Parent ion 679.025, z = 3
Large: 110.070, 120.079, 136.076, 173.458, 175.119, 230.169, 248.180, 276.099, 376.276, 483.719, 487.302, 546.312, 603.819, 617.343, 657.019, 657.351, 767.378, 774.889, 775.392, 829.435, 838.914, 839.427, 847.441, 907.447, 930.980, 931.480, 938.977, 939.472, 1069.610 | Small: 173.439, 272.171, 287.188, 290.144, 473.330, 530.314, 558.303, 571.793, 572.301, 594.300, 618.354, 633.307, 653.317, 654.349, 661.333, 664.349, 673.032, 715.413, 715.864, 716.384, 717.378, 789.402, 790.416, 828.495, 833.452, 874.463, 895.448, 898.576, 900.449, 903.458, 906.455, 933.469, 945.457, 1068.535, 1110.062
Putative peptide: (+229.16)-GATASPDDQLLIDQLAR with a sodium ion in place of a proton (+21.982 Da); the site is not settled
Conf.: 90%
Neutral mass: 2034.053 Da
Identified fragments: y1 at 175.12 | whole tag at 230.17 | b1 at 287.19 | y4 at 487.30 | b4 at 530.31 | y10++ at 603.82 | b5 at 617.34 | y11++ at 661.33 | precursor-H2O+++ at 673.03 | y6 at 715.41 | y7 at 828.50 | b7 at 829.44 | y15++ at 839.43

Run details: Biological source: Arabidopsis thaliana. Sample details: material: seedling. Protease used: trypsin. Fragmentation by HCD; spectra measured on Q Exactive.